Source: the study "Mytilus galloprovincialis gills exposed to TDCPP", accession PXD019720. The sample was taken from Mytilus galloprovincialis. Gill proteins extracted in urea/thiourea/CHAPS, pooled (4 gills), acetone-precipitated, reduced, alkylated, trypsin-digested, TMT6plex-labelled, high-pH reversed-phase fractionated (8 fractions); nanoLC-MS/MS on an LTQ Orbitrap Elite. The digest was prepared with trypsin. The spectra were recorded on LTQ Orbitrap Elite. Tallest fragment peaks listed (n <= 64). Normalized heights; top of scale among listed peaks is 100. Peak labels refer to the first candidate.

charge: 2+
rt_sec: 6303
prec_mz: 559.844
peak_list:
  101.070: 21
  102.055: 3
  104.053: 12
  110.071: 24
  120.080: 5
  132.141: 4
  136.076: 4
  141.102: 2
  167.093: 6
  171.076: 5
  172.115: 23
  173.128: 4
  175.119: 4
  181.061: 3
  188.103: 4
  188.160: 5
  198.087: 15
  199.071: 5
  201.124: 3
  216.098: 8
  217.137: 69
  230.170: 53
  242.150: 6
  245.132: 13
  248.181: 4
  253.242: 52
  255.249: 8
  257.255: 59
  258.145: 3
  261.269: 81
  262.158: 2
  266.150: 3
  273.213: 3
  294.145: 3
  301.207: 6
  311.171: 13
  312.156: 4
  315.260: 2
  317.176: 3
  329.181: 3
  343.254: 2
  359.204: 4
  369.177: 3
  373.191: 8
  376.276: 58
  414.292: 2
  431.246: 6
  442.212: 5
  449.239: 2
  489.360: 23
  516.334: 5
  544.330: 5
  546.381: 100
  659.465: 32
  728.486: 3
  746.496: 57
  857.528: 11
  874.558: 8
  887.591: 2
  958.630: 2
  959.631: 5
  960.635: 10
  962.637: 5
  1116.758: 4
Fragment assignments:
376.276,y1
489.360,y2
546.381,y3
659.465,y4
746.496,y5
874.558,y6
245.132,b2
373.191,b3
728.486,y5-18
857.528,y6-17
442.212,b4-18
217.137,a2
173.128,internal-SL-28
188.103,internal-QS-28
198.087,internal-QS-18
201.124,internal-SL
216.098,internal-QS
242.150,internal-LQ
258.145,internal-SLG
311.171,internal-LQS-18
329.181,internal-LQS
101.070,imm. Q
104.053,imm. M
230.170,cleaved tag
Best candidate: MLQSLGLK[+229.1629] [99%]
Mods: a TMT 6/10/11-plex tag on K8 | Elemental formula: C47[13C]4H92N11[15N]O13S | Monoisotopic mass: 1117.6732 Da | Intensity explained: 58% | Cleavages seen: 6 of 7 | Order taken from the database: M1-L2